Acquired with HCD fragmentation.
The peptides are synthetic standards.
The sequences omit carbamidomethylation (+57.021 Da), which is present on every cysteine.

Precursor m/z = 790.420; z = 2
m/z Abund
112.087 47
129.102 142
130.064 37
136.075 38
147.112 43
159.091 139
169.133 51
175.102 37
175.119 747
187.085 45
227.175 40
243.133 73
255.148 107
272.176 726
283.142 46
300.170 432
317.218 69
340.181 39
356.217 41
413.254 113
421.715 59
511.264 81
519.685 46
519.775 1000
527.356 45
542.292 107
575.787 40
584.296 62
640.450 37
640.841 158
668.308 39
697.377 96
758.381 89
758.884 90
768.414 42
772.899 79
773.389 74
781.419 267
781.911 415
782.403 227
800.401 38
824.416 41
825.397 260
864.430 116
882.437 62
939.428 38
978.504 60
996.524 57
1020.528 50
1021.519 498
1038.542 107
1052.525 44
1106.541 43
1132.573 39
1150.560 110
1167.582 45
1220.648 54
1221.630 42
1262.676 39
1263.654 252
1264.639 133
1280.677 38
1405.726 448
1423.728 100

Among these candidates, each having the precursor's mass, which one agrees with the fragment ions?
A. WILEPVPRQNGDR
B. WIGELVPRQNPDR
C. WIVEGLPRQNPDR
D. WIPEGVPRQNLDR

The answer is A, WILEPVPRQNGDR. Ion matches (b and y): 13 for A, 7 for B, 7 for C and 6 for D.

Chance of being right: 0.99
Explained peaks:
112.087: imm R-NH3
159.091: imm W
175.119: y1+
227.175: internal IL
243.133: internal LE
272.176: a2+
300.170: b2+
356.217: internal ILE
413.254: b3+
421.715: y7++
511.264: y9-NH3++
519.775: y9++
542.292: b4+
575.787: y10-NH3++
584.296: y10++
640.841: y11++
668.308: internal PRQNGD
697.377: y12++
781.419: precursor-H2O++
781.911: precursor-NH3++
824.416: y7-H2O+
825.397: y7-NH3+
1020.528: y9-H2O+
1021.519: y9-NH3+
1038.542: y9+
1150.560: y10-NH3+
1167.582: y10+
1263.654: y11-NH3+
1280.677: y11+
1405.726: b12+